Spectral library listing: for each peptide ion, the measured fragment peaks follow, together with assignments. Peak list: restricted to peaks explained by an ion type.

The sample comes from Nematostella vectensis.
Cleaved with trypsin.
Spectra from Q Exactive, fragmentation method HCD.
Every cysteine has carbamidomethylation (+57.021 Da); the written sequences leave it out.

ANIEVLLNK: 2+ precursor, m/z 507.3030
72.082	3	V immonium
84.045	2	E-H2O immonium
84.081	8	K-NH3 immonium
86.097	68	L/I immonium
87.056	1	N immonium
102.055	8	E immonium
129.103	22	y1-H2O+
130.087	3	y1-NH3+
147.113	12	y1+
158.092	11	a2+
169.061	26	b2-NH3+
185.165	2	VL-CO internal
186.087	100	b2+
199.180	7	LL-CO internal
200.140	10	NI-CO internal
213.160	6	VL internal
215.140	6	IE-CO internal
227.175	3	LL internal
228.134	8	NI internal
229.118	6	EV internal
243.135	8	IE internal
244.130	7	y2-NH3+
244.164	3	y4++
261.156	31	y2+
271.176	2	a3+
299.172	7	b3+
324.192	2	IEV-H2O internal
341.218	20	LLN internal
342.200	14	IEV internal
374.239	19	y3+
411.187	4	b4-NH3+
428.214	2	b4+
455.285	6	IEVL internal
487.322	22	y4+
510.254	2	b5-NH3+
586.392	31	y5+
697.422	6	y6-H2O+
715.434	22	y6+
828.516	13	y7+
Posterior probability: 99%

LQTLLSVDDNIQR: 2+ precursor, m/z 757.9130
159.112	18	SV-CO internal
173.129	18	LS-CO internal
175.119	23	y1+
183.114	5	LS-H2O internal
187.108	8	SV internal
187.144	6	TL-CO internal
201.124	22	LS internal
215.138	19	TL internal
225.123	16	b2-NH3+
230.113	6	QT internal
242.150	58	b2+
303.179	5	y2+
325.186	43	b3-H2O+
343.198	40	b3+
438.270	13	b4-H2O+
456.278	5	b4+
530.304	21	y4+
645.326	19	y5+
760.357	31	y6+
859.421	23	y7+
946.457	100	y8+
1059.536	57	y9+
1172.616	24	y10+
1273.678	53	y11+
Posterior probability: 99%

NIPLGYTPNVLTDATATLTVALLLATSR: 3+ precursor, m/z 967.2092
200.139	62	a2+
228.133	33	b2+
262.150	17	y2+
311.170	7	PNV internal
363.199	51	y3+
434.236	85	y4+
532.278	25	PLGYT internal
547.319	78	y5+
658.355	39	b6+
660.403	55	y6+
759.403	24	b7+
773.489	53	y7+
844.524	100	y8+
856.449	8	b8+
943.594	46	y9+
970.506	9	b9+
1044.639	100	y10+
1069.567	18	b10+
1157.726	23	y11+
1430.846	8	y14+
Posterior probability: 99%

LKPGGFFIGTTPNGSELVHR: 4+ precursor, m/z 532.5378
175.120	25	y1+
212.103	21	PGG internal
242.186	15	b2+
312.177	21	y2+
359.170	20	PGGF internal
411.247	20	y3+
495.758	9	y9-H2O++
496.254	32	y9-NH3++
504.764	100	y9++
506.241	31	PGGFF internal
524.332	13	y4+
546.282	9	y10-H2O++
555.287	17	y10++
597.298	7	y11-NH3++
619.324	8	PGGFFI internal
625.318	20	y12-H2O++
634.329	23	y12++
653.373	18	y5+
747.422	32	b7+
797.425	34	y7+
911.470	28	y8+
1008.522	53	y9+
Posterior probability: 99%

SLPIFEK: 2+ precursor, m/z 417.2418
60.045	3	a1+
70.066	17	P immonium
84.045	3	E-H2O immonium
84.081	7	K-NH3 immonium
86.097	79	L/I immonium
102.055	2	E immonium
120.081	11	F immonium
129.102	11	y1-H2O+
130.086	4	y1-NH3+
147.113	12	y1+
173.129	100	a2+
183.149	13	LP-CO internal
201.123	15	b2+
211.144	11	LP internal
258.145	3	y2-H2O+
276.155	4	y2+
277.119	2	FE internal
317.184	40	y5++
358.212	4	PIF internal
423.224	16	y3+
487.257	4	PIFE internal
536.308	4	y4+
633.360	22	y5+
Posterior probability: 98%